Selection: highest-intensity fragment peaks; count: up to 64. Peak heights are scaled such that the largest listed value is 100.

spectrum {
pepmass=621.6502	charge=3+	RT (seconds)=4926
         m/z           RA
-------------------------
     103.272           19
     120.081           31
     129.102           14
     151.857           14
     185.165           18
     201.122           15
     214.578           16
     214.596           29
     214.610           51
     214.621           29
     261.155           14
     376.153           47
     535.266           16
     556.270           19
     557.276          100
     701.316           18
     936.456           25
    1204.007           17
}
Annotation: 535.266 is y4, 936.456 is y8, 376.153 is b3, 701.316 is b6, 201.122 is a2
Leading candidate: IDM(+15.99)VPELLSSNLC(+57.02)SLR
Chance of being right: 90%
Chemical formula: C78H135N21O27S2
Share of listed intensity explained: 24%
Bonds covered: 4 of 15
Source protein: Exosome complex exonuclease RRP44 (Dis3, Q9CSH3)
Residues whose order the peaks leave open: I1-M3, V4-E6, S9-L12, C13-R16

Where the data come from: Source species: Mus musculus. Experimental condition: strain: mHippoE-2; material: hippocampal cell line lysate; extract: RNA pulldown, streptavidin-agarose, biotin elution. The sample was digested using trypsin. Acquisition instrument: Q Exactive HF.